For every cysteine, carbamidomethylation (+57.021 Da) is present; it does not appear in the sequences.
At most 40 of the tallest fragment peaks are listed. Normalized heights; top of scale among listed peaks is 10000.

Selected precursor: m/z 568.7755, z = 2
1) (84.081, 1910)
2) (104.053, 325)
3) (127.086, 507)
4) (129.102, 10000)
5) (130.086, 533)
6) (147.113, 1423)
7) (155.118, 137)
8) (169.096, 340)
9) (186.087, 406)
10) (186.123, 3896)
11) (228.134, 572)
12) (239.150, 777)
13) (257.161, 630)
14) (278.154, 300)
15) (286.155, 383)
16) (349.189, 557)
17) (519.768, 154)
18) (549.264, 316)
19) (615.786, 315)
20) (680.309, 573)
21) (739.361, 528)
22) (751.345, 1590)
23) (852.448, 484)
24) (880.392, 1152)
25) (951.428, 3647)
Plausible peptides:
- GKAEAMAEAMK (prob. 99%)
Modifications: none
Chemical formula: C46H81N13O16S2
Backbone bonds with an ion: 8 of 10
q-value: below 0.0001
Observed mass: 1135.536 Da
Stretches of unproven order: G1-K2, A7-E8
Fragment annotation: y1 (147.113), y2 (278.154), y3 (349.189), y5 (549.264), y6 (680.309), y7 (751.345), y8 (880.392), y9 (951.428), b2 (186.123), b3 (257.161), y1-H2O (129.102), y1-NH3 (130.086), b2-NH3 (169.096), b3-H2O (239.150), immonium K-NH3 (84.081), immonium M (104.053)

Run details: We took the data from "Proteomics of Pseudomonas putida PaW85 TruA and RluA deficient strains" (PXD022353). Sample from Pseudomonas putida KT2440. Conditions of this sample: strain: PaW85 (KT2440 isogenic); material: whole cells; genotype: wild type; medium: M9 glucose + casamino acids; time: mid-log phase. Digest: trypsin. MS instrument: LTQ Orbitrap XL.